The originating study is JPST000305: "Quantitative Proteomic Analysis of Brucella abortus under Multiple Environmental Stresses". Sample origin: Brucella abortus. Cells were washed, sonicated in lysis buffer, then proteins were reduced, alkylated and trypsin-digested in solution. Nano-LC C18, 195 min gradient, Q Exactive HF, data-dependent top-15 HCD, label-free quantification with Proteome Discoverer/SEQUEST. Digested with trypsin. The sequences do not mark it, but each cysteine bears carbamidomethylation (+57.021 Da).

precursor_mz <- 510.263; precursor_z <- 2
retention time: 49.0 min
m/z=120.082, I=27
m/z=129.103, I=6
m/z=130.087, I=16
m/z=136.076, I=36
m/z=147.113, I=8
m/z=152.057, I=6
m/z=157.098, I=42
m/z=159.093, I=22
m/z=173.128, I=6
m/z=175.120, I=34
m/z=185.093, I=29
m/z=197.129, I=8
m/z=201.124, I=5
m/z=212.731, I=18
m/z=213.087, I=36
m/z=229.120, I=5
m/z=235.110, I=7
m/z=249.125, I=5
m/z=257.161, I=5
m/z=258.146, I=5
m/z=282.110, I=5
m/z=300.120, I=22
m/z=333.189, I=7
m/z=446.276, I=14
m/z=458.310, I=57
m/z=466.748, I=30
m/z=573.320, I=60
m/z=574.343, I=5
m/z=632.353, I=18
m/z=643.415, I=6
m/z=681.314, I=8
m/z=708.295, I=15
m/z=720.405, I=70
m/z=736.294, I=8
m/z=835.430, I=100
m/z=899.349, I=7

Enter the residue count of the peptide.
Residues: 9.

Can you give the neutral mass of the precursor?
The m/z less the proton mass (1.00728), all multiplied by 2, is 1018.511 Da.

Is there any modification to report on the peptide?
None to report.

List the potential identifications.
SPDFDALVR (very high)

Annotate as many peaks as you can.
120.082: F immonium, 157.098: a2, 175.120: y1, 185.093: b2, 213.087: int(PD), 257.161: y2-NH3, 282.110: b3-H2O, 300.120: b3, 458.310: y4, 466.748: y8++, 720.405: y6, 835.430: y7

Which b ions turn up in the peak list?
b2 and b3.

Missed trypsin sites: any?
Zero.

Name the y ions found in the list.
y1, y4, y6, y7 and y8.

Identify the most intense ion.
m/z 835.430 represents y7, namely the last 7 residues (DFDALVR), charge 1+.